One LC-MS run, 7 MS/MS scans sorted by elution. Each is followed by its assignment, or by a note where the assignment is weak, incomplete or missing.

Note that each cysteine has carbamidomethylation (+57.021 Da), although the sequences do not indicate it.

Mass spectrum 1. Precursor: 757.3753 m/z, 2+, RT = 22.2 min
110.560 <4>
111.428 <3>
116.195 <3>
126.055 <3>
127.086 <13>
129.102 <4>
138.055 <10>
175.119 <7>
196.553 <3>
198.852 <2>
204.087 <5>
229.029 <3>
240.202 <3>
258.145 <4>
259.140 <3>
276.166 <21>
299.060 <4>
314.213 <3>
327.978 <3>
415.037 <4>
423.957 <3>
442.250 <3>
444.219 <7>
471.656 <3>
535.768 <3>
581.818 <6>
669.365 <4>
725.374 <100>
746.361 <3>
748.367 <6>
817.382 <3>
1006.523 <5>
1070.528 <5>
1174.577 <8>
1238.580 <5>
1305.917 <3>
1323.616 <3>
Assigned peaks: 175.119 -> y1 | 276.166 -> y2 | 817.382 -> y7 | 1070.528 -> y10 | 535.768 -> y10++ | 444.219 -> b4 | 1238.580 -> b12 | 259.140 -> y2-NH3 | 1174.577 -> b12-CH4SO | 725.374 -> parent-CH4SO++ | 748.367 -> parent-H2O++
ID: ATDRPGVM(+15.99)APPETR [fairly high, 90%]
Formula: C62H104N20O22S | Precursor error: +0.4 ppm | Order not fixed by the main ion series: A1-R4, P5-V7, M8-E12

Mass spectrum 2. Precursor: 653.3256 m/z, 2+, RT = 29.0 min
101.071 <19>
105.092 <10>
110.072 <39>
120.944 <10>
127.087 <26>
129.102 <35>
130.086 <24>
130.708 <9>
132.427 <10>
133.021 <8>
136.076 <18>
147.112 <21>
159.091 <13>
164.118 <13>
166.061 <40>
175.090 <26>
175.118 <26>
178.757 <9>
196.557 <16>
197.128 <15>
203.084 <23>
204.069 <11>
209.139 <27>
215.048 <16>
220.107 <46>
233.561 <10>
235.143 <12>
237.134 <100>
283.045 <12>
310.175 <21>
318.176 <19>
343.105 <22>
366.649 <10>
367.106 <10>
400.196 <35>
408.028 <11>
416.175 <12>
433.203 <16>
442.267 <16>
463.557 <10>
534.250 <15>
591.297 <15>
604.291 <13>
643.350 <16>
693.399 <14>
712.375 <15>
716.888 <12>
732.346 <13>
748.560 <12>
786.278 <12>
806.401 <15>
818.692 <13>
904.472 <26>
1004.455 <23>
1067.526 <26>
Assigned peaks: no assignments
ID: unidentified

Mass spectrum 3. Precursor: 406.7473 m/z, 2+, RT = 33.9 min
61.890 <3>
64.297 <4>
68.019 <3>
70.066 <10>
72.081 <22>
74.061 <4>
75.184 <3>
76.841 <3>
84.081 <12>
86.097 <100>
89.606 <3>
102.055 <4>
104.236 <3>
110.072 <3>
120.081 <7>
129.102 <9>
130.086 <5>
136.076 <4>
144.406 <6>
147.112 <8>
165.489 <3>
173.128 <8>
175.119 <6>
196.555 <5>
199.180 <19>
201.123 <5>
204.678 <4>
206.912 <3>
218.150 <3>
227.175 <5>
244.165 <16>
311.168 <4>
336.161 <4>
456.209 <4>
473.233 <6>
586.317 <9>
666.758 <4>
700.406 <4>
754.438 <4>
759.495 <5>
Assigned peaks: 147.112 -> y1 | 244.165 -> y2 | 473.233 -> y4 | 586.317 -> y5 | 227.175 -> b2 | 129.102 -> y1-H2O | 130.086 -> y1-NH3 | 456.209 -> y4-NH3 | 199.180 -> a2 | 70.066 -> imm. P | 84.081 -> imm. K-NH3 | 86.097 -> imm. L/I
ID: ILIDNPK [low, 55%]

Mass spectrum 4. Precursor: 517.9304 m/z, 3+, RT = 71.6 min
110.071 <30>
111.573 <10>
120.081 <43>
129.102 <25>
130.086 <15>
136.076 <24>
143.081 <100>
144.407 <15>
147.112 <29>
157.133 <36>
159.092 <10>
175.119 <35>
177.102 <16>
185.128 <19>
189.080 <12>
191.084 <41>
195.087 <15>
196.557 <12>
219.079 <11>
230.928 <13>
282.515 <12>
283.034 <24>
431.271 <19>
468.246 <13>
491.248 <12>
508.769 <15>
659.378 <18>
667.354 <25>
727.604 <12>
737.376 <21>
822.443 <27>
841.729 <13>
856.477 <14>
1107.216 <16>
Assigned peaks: 175.119 -> y1 | 431.271 -> y3 | 659.378 -> y5 | 822.443 -> y6 | 508.769 -> y8++ | 667.354 -> y11++ | 219.079 -> b2 | 191.084 -> a2 | 110.071 -> imm. H | 120.081 -> imm. F | 136.076 -> imm. Y
ID: SMGFIGHYLDQKR [fairly high, 90%]
Formula: C69H106N20O19S | Precursor error: +1.9 ppm | Order not fixed by the main ion series: S1-M2, G3-I5, G6-H7, L9-D10, Q11-K12

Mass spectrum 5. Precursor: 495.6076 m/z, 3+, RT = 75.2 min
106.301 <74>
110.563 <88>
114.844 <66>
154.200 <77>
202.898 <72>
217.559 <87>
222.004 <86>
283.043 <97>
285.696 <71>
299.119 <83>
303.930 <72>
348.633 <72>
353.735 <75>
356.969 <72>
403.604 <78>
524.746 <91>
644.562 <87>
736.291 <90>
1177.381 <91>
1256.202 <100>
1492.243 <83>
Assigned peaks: 353.735 -> y6++
ID: EIGENVHIYLIGK [low, 45%]

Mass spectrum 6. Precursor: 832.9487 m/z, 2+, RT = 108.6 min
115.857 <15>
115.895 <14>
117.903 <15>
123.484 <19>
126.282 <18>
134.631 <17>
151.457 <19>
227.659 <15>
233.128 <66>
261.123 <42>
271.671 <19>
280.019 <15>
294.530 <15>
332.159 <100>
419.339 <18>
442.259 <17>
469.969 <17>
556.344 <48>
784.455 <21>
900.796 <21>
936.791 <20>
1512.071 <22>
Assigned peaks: no assignments
ID: none found

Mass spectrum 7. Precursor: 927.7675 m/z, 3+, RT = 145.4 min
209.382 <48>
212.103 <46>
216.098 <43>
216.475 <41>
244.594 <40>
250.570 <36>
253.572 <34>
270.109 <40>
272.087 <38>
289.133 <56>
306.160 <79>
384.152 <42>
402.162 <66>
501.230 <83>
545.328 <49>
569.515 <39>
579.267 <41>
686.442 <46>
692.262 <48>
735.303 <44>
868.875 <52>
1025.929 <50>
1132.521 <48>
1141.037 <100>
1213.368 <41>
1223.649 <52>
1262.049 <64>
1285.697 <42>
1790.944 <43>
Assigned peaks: no assignments
ID: unidentified

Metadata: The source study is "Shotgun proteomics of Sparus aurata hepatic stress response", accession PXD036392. Material from Sparus aurata was analysed. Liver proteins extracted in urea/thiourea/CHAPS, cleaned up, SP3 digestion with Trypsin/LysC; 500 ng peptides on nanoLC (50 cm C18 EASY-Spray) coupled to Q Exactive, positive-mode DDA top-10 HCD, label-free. Recorded for this sample: material: liver; trial: overcrowding; time: 54 days. Proteolytic enzyme: trypsin. Instrument: Q Exactive.